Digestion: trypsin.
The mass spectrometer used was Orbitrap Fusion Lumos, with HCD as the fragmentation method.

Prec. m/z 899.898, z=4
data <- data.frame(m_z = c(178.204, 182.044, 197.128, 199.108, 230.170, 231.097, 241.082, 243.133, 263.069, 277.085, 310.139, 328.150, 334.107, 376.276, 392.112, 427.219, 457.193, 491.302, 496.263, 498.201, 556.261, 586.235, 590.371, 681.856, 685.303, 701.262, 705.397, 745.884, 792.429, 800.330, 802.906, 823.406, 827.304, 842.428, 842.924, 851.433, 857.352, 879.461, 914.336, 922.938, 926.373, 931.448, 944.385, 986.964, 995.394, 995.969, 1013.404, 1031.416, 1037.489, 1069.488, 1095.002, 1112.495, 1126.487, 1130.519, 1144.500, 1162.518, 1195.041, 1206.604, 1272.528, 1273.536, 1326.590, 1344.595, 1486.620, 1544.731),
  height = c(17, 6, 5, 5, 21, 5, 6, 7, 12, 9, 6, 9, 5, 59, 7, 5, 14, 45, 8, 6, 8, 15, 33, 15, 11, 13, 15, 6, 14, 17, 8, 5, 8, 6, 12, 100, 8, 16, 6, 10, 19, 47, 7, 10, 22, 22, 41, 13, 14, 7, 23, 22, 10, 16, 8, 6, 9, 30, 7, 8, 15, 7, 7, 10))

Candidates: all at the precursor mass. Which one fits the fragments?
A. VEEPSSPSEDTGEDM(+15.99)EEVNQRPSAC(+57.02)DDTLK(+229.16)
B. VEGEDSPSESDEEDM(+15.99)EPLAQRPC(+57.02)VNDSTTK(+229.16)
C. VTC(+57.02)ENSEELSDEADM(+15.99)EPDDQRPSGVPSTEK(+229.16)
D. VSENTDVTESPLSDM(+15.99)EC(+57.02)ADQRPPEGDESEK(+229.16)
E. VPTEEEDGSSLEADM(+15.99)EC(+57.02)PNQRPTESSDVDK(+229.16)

The peptide is VPTEEEDGSSLEADM(+15.99)EC(+57.02)PNQRPTESSDVDK(+229.16) (E).

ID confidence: highly likely, 90%
Next best: PVTEEEDGSSLEADM(+15.99)EC(+57.02)PNQRPTESSDVDK(+229.16) (less likely, 5%)
Peak identities (first sequence):
  376.276 y1
  491.302 y2
  590.371 y3
  705.397 y4
  792.429 y5
  879.461 y6
  1206.604 y9
  681.856 y10^2
  745.884 y11^2
  802.906 y12^2
  851.433 y13^2
  931.448 y14^2
  995.969 y15^2
  1069.488 y16^2
  1162.518 y18^2
  197.128 b2
  427.219 b4
  556.261 b5
  685.303 b6
  800.330 b7
  857.352 b8
  944.385 b9
  1031.416 b10
  1144.500 b11
  1273.536 b12
  842.428 y13-H2O^2
  842.924 y13-NH3^2
  922.938 y14-NH3^2
  986.964 y15-H2O^2
  1037.489 y16-CH4SO^2
  1130.519 y18-CH4SO^2
  926.373 b9-H2O
  1013.404 b10-H2O
  1126.487 b11-H2O
  199.108 internal PT
  231.097 internal TE
  243.133 internal LE
  263.069 internal DM(+15.99)
  277.085 internal M(+15.99)E
  310.139 internal PTE-H2O
  328.150 internal PTE
  334.107 internal ADM(+15.99)
  392.112 internal DM(+15.99)E
  457.193 internal PTEE
  496.263 internal PNQR
  586.235 internal PTEEE
  701.262 internal PTEEED
  230.170 cleaved tag